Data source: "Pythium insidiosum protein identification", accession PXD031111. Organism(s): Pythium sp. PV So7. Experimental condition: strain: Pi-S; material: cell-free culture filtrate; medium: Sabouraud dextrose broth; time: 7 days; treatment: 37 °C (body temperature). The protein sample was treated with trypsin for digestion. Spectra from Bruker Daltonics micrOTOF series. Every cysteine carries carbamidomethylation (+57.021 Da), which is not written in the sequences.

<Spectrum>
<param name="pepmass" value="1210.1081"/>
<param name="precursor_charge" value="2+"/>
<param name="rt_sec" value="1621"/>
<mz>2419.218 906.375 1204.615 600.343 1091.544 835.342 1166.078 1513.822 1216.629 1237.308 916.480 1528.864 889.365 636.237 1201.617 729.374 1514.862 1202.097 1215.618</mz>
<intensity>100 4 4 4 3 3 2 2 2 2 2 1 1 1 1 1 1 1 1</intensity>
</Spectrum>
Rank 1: YGWNDAQAPVIIQSFEPTNLR (highly likely)
Bonds covered: 7 of 20
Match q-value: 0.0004
Source protein: glycerophosphodiester phosphodiesterase (P43SY_005194, A0AAD5LMX6)
Residues: 225-245
Neutral mass: 2418.202 Da
Matched peaks: y5 = 600.343; y6 = 729.374; y9 = 1091.544; y10 = 1204.615; y13 = 1513.822; b5 = 636.237; b7 = 835.342; b8 = 906.375; b8-NH3 = 889.365